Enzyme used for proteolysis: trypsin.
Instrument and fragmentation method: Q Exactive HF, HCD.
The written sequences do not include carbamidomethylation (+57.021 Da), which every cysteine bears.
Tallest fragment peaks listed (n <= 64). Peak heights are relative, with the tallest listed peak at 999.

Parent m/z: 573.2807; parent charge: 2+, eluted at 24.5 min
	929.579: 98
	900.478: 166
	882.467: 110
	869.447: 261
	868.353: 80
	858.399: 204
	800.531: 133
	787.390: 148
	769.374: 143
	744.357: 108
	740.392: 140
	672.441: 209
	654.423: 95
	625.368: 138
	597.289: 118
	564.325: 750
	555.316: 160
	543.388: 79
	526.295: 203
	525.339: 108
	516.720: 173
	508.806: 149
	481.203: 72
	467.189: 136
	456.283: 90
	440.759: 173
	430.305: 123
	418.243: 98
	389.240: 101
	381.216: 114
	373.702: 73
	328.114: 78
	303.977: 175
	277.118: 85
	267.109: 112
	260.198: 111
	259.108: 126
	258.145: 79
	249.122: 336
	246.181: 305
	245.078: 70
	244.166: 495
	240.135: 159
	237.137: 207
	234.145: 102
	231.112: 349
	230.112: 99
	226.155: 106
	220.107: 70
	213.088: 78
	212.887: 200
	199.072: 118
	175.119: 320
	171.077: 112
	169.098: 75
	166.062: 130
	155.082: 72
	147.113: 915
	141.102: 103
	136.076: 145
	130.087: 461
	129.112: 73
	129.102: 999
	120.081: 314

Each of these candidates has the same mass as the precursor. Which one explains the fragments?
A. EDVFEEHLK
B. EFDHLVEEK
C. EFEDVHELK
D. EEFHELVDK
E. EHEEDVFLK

The answer is C.

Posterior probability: 0.99
Interpreted peaks: 129.102 (y1-18), 147.113 (y1), 130.087 (y1-17), 249.122 (a2), 120.081 (Imm-F), 869.447 (y7), 526.295 (y4), 740.392 (y6), 625.368 (y5), 259.108 (b2-18), 260.198 (y2), 389.240 (y3), 277.118 (b2), 868.353 (b7-18), 481.203 (int(EDVH))